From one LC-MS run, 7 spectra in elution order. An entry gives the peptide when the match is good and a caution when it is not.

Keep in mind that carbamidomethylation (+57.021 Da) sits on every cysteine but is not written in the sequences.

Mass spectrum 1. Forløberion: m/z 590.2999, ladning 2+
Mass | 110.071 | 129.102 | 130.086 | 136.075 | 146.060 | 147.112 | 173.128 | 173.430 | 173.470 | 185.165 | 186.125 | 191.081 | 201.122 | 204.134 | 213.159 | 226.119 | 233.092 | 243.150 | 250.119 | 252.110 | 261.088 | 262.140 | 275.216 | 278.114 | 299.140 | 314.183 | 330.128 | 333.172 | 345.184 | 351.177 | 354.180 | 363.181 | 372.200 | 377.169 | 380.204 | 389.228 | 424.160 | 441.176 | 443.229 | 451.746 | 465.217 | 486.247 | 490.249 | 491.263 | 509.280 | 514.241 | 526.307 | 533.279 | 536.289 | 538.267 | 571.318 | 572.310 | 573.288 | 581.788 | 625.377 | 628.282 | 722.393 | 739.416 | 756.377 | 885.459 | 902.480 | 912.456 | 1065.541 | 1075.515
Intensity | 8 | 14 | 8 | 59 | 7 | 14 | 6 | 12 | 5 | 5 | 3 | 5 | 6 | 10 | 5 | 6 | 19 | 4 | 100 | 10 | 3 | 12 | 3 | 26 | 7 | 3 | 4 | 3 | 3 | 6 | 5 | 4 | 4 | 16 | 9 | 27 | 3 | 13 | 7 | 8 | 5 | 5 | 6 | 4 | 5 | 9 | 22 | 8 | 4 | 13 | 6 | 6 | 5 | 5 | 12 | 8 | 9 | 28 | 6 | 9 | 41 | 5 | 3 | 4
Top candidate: NYYNVHNKK (0.99)
Mass error: +1.7 ppm; Source protein: Major outer membrane protein (HMPREF0397_1003, D5RCR8); Protein positions: 242-250; Termini: one end was not made by the enzyme
Interpreted peaks: 147.112: y1, 526.307: y4, 625.377: y5, 739.416: y6, 902.480: y7, 451.746: y7 2+, 1065.541: y8, 533.279: y8 2+, 278.114: b2, 441.176: b3, 129.102: y1-H2O, 130.086: y1-NH3, 509.280: y4-NH3, 722.393: y6-NH3, 885.459: y7-NH3, 443.229: y7-NH3 2+, 261.088: b2-NH3, 250.119: a2, 581.788: precursor-NH3 2+, 252.110: internal HN, 351.177: internal NVH, 380.204: internal HNK, 465.217: internal NVHN, 514.241: internal YNVH, 110.071: imm H, 136.075: imm Y

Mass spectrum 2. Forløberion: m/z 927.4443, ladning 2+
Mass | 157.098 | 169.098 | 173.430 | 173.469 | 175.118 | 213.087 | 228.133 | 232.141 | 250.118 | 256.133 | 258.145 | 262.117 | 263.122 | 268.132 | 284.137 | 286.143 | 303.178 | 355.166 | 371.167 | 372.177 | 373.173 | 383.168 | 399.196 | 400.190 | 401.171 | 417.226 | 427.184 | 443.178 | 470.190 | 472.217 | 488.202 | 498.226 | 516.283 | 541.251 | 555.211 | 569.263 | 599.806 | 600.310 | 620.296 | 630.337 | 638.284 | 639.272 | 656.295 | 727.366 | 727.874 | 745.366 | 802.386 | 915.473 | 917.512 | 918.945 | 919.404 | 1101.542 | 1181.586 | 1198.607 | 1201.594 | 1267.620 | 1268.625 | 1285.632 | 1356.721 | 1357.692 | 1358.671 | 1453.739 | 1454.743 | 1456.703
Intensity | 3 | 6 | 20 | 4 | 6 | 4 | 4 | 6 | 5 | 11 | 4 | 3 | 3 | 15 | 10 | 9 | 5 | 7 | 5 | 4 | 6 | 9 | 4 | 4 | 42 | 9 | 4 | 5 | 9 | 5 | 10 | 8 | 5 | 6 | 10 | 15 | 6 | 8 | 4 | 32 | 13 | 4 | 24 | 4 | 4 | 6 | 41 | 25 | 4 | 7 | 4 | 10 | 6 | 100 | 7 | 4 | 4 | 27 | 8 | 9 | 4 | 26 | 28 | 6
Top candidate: [Formyl]-KEDPASPWLGDNVNAGR (0.50); alternatively K[Formyl]EDPASPWLGDNVNAGR (0.35)
Source protein: Major outer membrane protein (HMPREF0397_1003, D5RCR8); Protein positions: 77-93
Interpreted peaks, assuming the first: 175.118: y1, 232.141: y2, 303.178: y3, 417.226: y4, 516.283: y5, 630.337: y6, 745.366: y7, 802.386: y8, 915.473: y9, 1101.542: y10, 1198.607: y11, 599.806: y11 2+, 1285.632: y12, 1453.739: y14, 727.366: y14 2+, 157.098: b1, 286.143: b2, 401.171: b3, 498.226: b4, 569.263: b5, 656.295: b6, 400.190: y4-NH3, 1181.586: y11-NH3, 1267.620: y12-H2O, 1268.625: y12-NH3, 268.132: b2-H2O, 638.284: b6-H2O, 639.272: b6-NH3, 258.145: a2, 373.173: a3, 918.945: precursor-NH3 2+, 169.098: internal PA, 256.133: internal PAS, 600.310: y11 2+ M+1, 727.874: y14 2+ M+1, 1454.743: y14 M+1

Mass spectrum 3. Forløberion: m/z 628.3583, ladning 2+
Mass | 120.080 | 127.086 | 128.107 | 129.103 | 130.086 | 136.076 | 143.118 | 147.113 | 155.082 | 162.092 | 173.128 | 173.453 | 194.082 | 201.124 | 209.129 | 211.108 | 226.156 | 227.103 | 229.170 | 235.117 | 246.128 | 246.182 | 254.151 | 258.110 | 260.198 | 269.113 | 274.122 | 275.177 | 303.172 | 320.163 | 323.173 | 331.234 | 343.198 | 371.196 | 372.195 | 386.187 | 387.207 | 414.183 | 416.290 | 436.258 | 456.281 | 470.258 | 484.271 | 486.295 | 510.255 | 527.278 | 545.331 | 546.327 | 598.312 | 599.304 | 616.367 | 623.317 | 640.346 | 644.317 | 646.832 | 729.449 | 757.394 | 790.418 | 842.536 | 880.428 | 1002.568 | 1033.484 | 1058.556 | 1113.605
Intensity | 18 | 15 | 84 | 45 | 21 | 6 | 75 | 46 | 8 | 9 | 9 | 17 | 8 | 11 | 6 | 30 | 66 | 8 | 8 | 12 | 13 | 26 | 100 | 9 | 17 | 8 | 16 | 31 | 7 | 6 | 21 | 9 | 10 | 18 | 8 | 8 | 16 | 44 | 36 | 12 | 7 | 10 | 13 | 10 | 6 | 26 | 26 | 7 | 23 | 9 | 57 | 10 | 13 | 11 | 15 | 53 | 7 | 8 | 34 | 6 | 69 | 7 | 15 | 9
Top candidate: [Delta:H(2)C(2)]-VQCLIAEGLVK (0.90)
Mass error: +1.2 ppm; Source protein: ABC transporter, ATP-binding protein (oppD2, D5RBV0); Protein positions: 315-325
Interpreted peaks: 147.113: y1, 246.182: y2, 416.290: y4, 545.331: y5, 616.367: y6, 729.449: y7, 842.536: y8, 1002.568: y9, 254.151: b2, 414.183: b3, 640.346: b5, 129.103: y1-H2O, 130.086: y1-NH3, 1113.605: y10-NH3, 623.317: b5-NH3, 880.428: b8-NH3, 226.156: a2, 386.187: a3, 246.128: internal CL-CO, 258.110: internal AEG, 274.122: internal CL, 371.196: internal IAEG, 387.207: internal CLI

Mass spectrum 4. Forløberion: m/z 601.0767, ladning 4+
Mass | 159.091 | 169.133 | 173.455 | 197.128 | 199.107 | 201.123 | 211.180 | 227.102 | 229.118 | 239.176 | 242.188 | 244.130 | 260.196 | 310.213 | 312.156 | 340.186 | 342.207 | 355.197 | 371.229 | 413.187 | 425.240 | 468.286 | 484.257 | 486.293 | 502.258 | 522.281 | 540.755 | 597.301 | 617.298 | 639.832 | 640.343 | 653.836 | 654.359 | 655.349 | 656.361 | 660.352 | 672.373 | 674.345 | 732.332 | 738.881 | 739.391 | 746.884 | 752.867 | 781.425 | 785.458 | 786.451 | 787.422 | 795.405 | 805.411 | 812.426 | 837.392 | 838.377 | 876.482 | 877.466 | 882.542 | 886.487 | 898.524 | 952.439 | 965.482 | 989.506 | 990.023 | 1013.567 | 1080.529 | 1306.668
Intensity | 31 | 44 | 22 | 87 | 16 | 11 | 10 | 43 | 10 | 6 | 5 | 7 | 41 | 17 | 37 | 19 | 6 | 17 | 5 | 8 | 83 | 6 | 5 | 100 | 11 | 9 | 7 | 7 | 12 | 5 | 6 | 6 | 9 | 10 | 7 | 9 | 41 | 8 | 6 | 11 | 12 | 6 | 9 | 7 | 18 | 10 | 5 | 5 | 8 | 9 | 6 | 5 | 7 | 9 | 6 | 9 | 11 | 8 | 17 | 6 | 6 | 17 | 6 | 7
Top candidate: [Delta:H(2)C(2)]-LGLDPEKFNGYKDLLWPELK (0.40)
Interpreted peaks: 260.196: y2, 486.293: y4, 672.373: y5, 785.458: y6, 1013.567: y8, 197.128: b2, 310.213: b3, 425.240: b4, 242.188: y2-H2O, 371.229: y3-H2O, 468.286: y4-H2O, 654.359: y5-H2O, 655.349: y5-NH3, 1080.529: b10-NH3, 169.133: a2, 199.107: internal PE-CO, 201.123: internal LD-CO, 227.102: internal PE, 229.118: internal LD, 244.130: internal KD, 340.186: internal PEL, 355.197: internal PEK, 159.091: imm W

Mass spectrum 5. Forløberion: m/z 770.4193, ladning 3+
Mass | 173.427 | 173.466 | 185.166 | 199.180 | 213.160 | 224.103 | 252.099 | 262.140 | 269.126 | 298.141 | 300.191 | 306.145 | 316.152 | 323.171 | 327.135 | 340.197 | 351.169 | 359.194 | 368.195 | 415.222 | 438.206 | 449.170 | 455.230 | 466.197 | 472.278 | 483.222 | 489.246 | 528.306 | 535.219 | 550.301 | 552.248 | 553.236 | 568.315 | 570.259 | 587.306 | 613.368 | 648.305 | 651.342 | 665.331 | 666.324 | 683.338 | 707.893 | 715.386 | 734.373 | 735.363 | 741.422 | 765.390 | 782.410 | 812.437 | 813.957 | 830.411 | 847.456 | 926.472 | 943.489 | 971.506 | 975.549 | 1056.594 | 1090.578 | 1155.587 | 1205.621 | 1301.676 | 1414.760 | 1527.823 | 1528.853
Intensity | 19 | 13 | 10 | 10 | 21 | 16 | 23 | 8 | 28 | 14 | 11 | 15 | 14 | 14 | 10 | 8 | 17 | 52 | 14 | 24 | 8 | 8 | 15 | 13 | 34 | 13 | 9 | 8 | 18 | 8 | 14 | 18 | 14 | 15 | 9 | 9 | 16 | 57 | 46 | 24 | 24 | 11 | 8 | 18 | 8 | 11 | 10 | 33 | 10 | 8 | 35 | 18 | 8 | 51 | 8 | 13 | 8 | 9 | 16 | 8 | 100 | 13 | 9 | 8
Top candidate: [Delta:H(2)C(2)]-QNVDSLVIIPNDKLFDLPDK (0.90)
Mass error: +2.0 ppm; Source protein: Cell division protein FtsZ (ftsZ, D5RBA6); Protein positions: 153-172
Interpreted peaks: 262.140: y2, 359.194: y3, 472.278: y4, 587.306: y5, 734.373: y6, 847.456: y7, 975.549: y8, 1090.578: y9, 1301.676: y11, 651.342: y11 2+, 1414.760: y12, 707.893: y12 2+, 813.957: y14 2+, 269.126: b2, 368.195: b3, 483.222: b4, 570.259: b5, 683.338: b6, 782.410: b7, 415.222: y7-H2O 2+, 252.099: b2-NH3, 351.169: b3-NH3, 466.197: b4-NH3, 552.248: b5-H2O, 665.331: b6-H2O, 765.390: b7-NH3, 340.197: a3, 455.230: a4, 185.166: internal LV-CO, 213.160: internal LV, 298.141: internal DSL-H2O, 300.191: internal SLV, 316.152: internal DSL, 568.315: internal PNDKL

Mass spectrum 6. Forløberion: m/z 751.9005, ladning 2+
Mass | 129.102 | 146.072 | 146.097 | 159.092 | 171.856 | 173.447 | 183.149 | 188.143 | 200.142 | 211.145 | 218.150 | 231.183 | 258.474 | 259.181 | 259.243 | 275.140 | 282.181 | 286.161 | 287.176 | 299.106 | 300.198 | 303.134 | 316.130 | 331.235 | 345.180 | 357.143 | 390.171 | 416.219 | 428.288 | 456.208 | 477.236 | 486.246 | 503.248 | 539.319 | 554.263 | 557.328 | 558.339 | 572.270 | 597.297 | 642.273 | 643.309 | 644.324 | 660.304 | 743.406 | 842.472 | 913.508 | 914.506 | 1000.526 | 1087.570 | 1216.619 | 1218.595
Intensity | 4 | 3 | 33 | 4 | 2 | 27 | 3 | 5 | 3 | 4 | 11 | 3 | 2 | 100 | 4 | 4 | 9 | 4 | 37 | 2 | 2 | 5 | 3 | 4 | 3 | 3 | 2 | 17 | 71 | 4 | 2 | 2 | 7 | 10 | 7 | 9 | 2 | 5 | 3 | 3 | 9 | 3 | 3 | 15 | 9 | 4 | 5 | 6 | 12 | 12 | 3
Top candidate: [Delta:H(2)C(2)]-LFESSAVWEPLAK (0.90)
Mass error: +3.2 ppm; Source protein: Efflux transporter, RND family, MFP subunit (HMPREF0397_1743, D5REV8); Protein positions: 59-71
Interpreted peaks: 218.150: y2, 331.235: y3, 428.288: y4, 557.328: y5, 743.406: y6, 842.472: y7, 913.508: y8, 1000.526: y9, 1087.570: y10, 1216.619: y11, 287.176: b2, 416.219: b3, 503.248: b4, 129.102: y1-H2O, 539.319: y5-H2O, 572.270: b5-H2O, 643.309: b6-H2O, 259.181: a2, 183.149: internal PL-CO, 211.145: internal PL, 282.181: internal PLA, 316.130: internal WE, 159.092: imm W

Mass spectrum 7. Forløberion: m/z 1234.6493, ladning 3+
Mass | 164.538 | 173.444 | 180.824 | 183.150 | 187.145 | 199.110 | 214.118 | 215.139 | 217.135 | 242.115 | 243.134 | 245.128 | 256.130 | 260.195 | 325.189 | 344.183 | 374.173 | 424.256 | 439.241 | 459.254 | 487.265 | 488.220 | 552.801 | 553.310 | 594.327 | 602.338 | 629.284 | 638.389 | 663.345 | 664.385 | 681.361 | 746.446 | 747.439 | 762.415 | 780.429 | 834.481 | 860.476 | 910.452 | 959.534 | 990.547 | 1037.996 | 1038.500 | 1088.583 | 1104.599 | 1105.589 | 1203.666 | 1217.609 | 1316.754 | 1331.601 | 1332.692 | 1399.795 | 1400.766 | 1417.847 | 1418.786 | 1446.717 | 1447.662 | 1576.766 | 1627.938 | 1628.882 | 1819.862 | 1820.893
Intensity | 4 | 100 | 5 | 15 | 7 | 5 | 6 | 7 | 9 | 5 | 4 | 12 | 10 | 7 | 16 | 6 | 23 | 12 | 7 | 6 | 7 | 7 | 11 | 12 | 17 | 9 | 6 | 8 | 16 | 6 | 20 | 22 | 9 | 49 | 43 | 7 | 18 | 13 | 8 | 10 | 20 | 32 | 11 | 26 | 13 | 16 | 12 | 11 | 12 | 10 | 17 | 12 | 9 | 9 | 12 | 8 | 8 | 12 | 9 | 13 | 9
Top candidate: TLEIHSVPINVLTPIPGTPFEN[Deamidated]NEEVNPFEILK (0.50); alternatively TLEIHSVPINVLTPIPGTPFENN[Deamidated]EEVNPFEILK (0.45)
Source protein: Biotin synthase (bioB, D5RA42); Protein positions: 282-314
Interpreted peaks, assuming the first: 260.195: y2, 187.145: y3 2+, 746.446: y6, 860.476: y7, 1088.583: y9, 1446.717: y12, 1819.862: y15, 910.452: y15 2+, 1037.996: y18 2+, 215.139: b2, 344.183: b3, 594.327: b5, 681.361: b6, 780.429: b7, 439.241: b8 2+, 990.547: b9, 1104.599: b10, 552.801: b10 2+, 1203.666: b11, 602.338: b11 2+, 1316.754: b12, 1627.938: b15, 663.345: b6-H2O, 762.415: b7-H2O, 1399.795: b13-H2O, 1400.766: b13-NH3, 214.118: internal NV, 217.135: internal PF-CO, 243.134: internal LE, 245.128: internal PF, 256.130: internal PGT, 325.189: internal PIN, 374.173: internal PFE, 424.256: internal VPIN, 638.389: internal PINVLT, 1038.500: y18 2+ M+1

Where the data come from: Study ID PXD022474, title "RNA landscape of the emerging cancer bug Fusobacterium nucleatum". The biological source of the sample is Fusobacterium nucleatum subsp. nucleatum ATCC 23726. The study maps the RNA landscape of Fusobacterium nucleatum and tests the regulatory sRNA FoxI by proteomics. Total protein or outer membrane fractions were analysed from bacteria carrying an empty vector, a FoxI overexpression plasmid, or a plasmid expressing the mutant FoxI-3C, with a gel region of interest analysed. Digested with trypsin. The measurements used Orbitrap Fusion as the mass spectrometer and HCD for fragmentation.